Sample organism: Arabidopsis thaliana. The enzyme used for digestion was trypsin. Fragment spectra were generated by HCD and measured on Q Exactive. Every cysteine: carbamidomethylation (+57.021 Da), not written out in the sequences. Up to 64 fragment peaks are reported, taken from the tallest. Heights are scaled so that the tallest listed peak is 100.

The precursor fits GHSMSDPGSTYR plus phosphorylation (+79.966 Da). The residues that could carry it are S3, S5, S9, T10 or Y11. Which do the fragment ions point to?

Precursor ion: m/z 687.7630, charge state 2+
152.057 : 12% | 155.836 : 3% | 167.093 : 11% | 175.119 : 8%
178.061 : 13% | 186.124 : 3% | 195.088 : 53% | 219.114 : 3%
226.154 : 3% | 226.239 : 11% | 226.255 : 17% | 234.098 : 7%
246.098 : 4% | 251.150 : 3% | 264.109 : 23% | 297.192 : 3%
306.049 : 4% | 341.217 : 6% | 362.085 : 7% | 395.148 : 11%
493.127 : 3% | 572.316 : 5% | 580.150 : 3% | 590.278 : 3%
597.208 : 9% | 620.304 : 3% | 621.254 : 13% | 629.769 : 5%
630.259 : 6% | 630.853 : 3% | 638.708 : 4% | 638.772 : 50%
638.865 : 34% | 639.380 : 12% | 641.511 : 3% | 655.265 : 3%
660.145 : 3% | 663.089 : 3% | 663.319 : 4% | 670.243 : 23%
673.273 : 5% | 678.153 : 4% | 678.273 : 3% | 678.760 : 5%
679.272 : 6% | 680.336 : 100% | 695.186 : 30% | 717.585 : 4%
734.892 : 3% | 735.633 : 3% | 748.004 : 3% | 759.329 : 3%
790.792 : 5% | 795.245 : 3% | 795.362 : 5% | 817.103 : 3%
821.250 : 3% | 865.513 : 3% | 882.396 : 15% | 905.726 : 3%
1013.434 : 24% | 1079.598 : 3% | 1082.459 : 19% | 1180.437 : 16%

The modification lies on S3, hence GHS[+79.9663]MSDPGSTYR. Compatible with b3+ at 362.085, y8+ at 882.396 and y9+ at 1013.434: S3. Not compatible: S5. Evidence: y6+ at 680.336, b6+ at 695.186 and y9+ at 1013.434. Fits S3. Does not fit S9. Take y6+ at 680.336, b6+ at 695.186 and y9+ at 1013.434: this evidence fits S3 and not T10.

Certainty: 99%
Assigned peaks: 680.336 -> y6+ | 195.088 -> b2+ | 638.772 -> precursor-H3PO4++ | 695.186 -> b6+ | 1013.434 -> y9+ | 264.109 -> b3-H3PO4+ | 1082.459 -> y10-H3PO4+ | 1180.437 -> y10+ | 882.396 -> y8+ | 167.093 -> a2+ | 395.148 -> b4-H3PO4+ | 597.208 -> b6-H3PO4+ | 175.119 -> y1+ | 362.085 -> b3+ | 795.362 -> y7+ | 678.760 -> precursor-H2O++ | 493.127 -> b4+